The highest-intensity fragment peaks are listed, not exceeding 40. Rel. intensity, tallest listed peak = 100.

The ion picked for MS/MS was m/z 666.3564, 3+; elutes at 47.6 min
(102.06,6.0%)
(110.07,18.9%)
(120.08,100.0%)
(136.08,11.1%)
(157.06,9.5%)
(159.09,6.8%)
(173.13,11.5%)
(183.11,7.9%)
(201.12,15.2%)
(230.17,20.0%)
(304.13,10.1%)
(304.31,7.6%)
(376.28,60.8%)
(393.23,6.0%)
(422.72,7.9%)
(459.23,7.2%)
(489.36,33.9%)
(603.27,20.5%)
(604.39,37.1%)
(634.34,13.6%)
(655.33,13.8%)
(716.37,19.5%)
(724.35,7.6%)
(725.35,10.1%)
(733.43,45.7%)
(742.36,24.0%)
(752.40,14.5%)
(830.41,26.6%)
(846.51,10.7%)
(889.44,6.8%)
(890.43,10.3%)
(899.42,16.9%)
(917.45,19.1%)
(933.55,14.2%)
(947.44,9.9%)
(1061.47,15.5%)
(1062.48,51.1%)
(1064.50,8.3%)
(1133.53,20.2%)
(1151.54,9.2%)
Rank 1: (tmt)-EEDLNSFSIEDLK(tmt) [firm, 99%]
Mods: a TMT 6/10/11-plex tag on the N-terminus and a TMT 6/10/11-plex tag on K13
Elemental formula: C82[13C]8H143N17[15N]2O31
Backbone bonds with an ion: 10 of 12
Protein's organism: Rattus norvegicus
Order not fixed by the main ion series: E1-D3
Peak assignments: immonium F (120.08); y1 (376.28); y4 (733.43); y3 (604.39); y2 (489.36); b5 (830.41); b3 (603.27); b8-18 (1133.53); tag ion (230.17); b4 (716.37); b6 (917.45); b6-18 (899.42); SI internal (201.12); y6 (933.55); SI-28 internal (173.13); y5 (846.51); b8 (1151.54); b7 (1064.50); SI-18 internal (183.11); immonium E (102.06)

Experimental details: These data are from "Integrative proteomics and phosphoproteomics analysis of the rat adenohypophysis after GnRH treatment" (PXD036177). Sample species: Rattus norvegicus. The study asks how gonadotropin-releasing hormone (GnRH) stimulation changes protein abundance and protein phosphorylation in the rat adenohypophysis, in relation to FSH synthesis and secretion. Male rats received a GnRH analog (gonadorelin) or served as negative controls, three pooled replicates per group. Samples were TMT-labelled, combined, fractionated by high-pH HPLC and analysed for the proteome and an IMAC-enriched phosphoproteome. Sample details: material: adenohypophysis; multiplexed conditions: negative control and GnRH (gonadorelin) treated. The digestion used trypsin. Spectra from Q Exactive HF, fragmentation method HCD.